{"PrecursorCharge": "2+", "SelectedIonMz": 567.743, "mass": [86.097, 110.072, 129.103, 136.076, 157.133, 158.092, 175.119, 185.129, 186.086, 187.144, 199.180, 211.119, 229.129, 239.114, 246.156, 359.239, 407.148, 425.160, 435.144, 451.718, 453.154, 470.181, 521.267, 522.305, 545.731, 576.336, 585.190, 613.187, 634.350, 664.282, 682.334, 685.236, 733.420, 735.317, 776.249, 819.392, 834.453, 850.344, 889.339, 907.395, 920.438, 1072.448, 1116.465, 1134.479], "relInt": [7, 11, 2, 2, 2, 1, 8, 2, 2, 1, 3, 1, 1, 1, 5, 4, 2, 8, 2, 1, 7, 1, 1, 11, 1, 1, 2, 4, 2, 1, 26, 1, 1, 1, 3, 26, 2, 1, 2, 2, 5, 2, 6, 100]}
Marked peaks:
175.119: y1
246.156: y2
359.239: y3
522.305: y4
682.334: y5
819.392: y6
920.438: y7
453.154: b4
613.187: b5
776.249: b6
889.339: b7
158.092: y1-NH3
229.129: y2-NH3
451.718: y7-H2O 2+
435.144: b4-H2O
425.160: a4
585.190: a5
1134.479: prec
157.133: int IA-CO
185.129: int IA
211.119: int TH-CO
239.114: int TH
470.181: int ATHC(cam)
86.097: immonium L/I
110.072: immonium H
136.076: immonium Y
Ranking:
* C(pyrocam)ATHC(cam)YIAR: more likely than not, 75%
* other: less likely, 25%
Precursor neutral mass: 1133.471 Da

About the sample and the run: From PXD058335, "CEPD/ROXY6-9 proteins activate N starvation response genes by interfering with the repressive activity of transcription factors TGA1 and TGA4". Sample species: Arabidopsis thaliana. Conditions of this sample: strain: Col-0; material: root; treatment: biotin 150 µM, 1 h; extract: streptavidin pull-down of biotinylated proteins. Proteins were digested with trypsin. Source instrument: Q Exactive HF. Fragment peaks have been charge-reduced to 1+ wherever their charge could be determined.